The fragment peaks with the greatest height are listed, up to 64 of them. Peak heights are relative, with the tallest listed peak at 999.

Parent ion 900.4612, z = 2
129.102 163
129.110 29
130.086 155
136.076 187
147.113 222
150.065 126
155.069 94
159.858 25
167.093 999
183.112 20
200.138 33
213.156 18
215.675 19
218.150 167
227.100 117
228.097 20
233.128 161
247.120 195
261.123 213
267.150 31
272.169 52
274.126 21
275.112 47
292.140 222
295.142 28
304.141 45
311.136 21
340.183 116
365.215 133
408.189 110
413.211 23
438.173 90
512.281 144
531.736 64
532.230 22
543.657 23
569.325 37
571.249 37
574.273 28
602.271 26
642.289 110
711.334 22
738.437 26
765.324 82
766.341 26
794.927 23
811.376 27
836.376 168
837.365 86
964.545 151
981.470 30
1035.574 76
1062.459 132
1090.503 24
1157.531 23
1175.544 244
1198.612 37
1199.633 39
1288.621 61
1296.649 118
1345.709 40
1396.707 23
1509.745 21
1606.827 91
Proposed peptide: H(cam)PYFYAPELLFFAK, 0.60; alternatively (cam)-HPYFYAPELLFFAK, 0.10; alternatively something else, 0.30
Precursor neutral mass: 1798.908 Da
Assignments (top candidate): [(129.102, "y1-H2O"), (130.086, "y1-NH3"), (136.076, "imm(Y)"), (147.113, "y1"), (167.093, "a1"), (200.138, "y2-H2O"), (218.150, "y2"), (227.100, "internal PE"), (233.128, "internal PY-CO"), (261.123, "internal PY"), (267.150, "internal FF-CO"), (274.126, "b2-H2O"), (292.140, "b2"), (295.142, "internal FF"), (311.136, "internal YF"), (340.183, "internal PEL"), (365.215, "y3"), (408.189, "internal PYF"), (512.281, "y4"), (531.736, "b8 2+"), (571.249, "internal PYFY"), (574.273, "a4"), (602.271, "b4"), (642.289, "internal PYFYA"), (738.437, "y6"), (765.324, "b5"), (836.376, "b6"), (964.545, "y8"), (1035.574, "y9"), (1062.459, "b8"), (1157.531, "b9-H2O"), (1175.544, "b9"), (1288.621, "b10"), (1345.709, "y11")]

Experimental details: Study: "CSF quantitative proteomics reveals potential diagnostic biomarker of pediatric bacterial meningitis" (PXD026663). The sample comes from Homo sapiens. Conditions of this sample: material: cerebrospinal fluid. Digest: trypsin. The instrument used was Q Exactive. Peaks come from MaxQuant's processed lists, in which most multiply charged fragments are given as 1+.